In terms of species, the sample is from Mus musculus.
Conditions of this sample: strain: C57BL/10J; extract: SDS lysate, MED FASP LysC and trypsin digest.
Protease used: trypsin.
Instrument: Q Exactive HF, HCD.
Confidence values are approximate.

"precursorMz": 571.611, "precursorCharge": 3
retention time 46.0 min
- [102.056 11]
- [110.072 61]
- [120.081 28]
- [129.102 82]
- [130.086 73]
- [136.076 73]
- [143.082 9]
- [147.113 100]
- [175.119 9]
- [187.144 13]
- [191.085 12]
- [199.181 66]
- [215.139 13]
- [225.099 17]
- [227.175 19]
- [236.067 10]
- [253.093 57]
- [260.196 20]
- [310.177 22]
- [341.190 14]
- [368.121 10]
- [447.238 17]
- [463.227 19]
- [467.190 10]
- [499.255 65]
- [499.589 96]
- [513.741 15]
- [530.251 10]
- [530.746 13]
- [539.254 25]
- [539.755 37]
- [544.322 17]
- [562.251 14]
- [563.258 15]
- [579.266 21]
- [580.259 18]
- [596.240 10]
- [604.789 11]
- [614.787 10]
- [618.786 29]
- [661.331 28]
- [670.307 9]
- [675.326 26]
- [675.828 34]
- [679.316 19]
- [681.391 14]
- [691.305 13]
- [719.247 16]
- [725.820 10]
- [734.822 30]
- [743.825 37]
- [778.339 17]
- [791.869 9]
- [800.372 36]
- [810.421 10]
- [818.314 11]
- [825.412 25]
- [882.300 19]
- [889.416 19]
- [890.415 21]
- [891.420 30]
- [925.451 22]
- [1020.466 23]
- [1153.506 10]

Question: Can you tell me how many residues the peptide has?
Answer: The peptide has 14 residues.

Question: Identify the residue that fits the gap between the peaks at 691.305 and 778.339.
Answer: A gap of 87.034 fits serine (S), residue mass 87.032.

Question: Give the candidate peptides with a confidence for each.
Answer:
* ILEEAHELSEDHYK, very high, 99%

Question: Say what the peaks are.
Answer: 102.056 = E immonium | 110.072 = H immonium | 129.102 = y1-18 | 130.086 = y1-17 | 136.076 = Y immonium | 147.113 = y1 | 199.181 = a2 | 225.099 = internal DH-28 | 227.175 = b2 | 253.093 = internal DH | 310.177 = y2 | 447.238 = y3 | 467.190 = internal EEAH | 579.266 = y9^2+ | 614.787 = y10^2+ | 670.307 = y11-18^2+ | 679.316 = y11^2+ | 691.305 = y5 | 734.822 = y12-18^2+ | 743.825 = y12^2+ | 778.339 = y6 | 791.869 = y13-17^2+ | 800.372 = y13^2+ | 891.420 = y7 | 1020.466 = y8

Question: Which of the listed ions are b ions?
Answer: b2.

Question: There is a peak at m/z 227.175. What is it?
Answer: The peak at m/z 227.175 belongs to b2, i.e. the first 2 residues (IL), charge 1+.

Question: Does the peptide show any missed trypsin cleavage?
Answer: There are none.

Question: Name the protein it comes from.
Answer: Son of sevenless homolog 1 (Sos1, Q62245), residues 900 to 913; number of other genes with the same peptide: 1.